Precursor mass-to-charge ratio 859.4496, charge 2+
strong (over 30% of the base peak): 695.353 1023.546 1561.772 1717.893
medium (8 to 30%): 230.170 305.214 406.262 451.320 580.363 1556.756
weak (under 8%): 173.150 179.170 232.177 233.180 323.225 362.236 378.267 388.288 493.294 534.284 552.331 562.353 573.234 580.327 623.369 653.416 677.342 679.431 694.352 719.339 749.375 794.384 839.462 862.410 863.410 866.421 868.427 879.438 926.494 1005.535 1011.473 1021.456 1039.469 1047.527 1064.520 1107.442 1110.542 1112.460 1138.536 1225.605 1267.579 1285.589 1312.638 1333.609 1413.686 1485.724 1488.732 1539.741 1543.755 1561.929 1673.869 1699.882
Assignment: [+304.2071]-TSSDPSC[+57.0215]VEK[+304.2071]
Confidence: 0.99
Could also be: none
Formula: C59[13C]14H122N14[15N]4O26S
Calculated mass: 1716.8849 Da
Explained intensity: 66%
Bonds covered: 9 of 9
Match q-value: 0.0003
Species: Python bivittatus
Fragment annotation: {"intact tag": 305.214, "a1": 378.267, "b1": 406.262, "y1": 451.320, "b2": 493.294, "a3": 552.331, "y2-H2O": 562.353, "PSC[+57.0215]VE internal": 573.234, "b3": 580.327, "y2": 580.363, "b4-H2O": 677.342, "y3": 679.431, "b4": 695.353, "y4": 839.462, "b6": 879.438, "y5": 926.494, "y6-H2O": 1005.535, "a7": 1011.473, "b7-H2O": 1021.456, "y6": 1023.546, "b7": 1039.469, "a8": 1110.542, "b8": 1138.536, "y8": 1225.605, "b9": 1267.579, "y9": 1312.638, "parent": 1717.893}

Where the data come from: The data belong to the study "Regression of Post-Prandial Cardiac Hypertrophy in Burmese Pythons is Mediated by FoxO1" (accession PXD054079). This sample is of Python bivittatus origin. Recorded for this sample: material: heart ventricle tissue; mixed: pooled feeding timepoints (TMT multiplex). The protease here was trypsin. Spectrometer: Q Exactive HF-X. Fragment peaks have been charge-reduced to 1+ wherever their charge could be determined.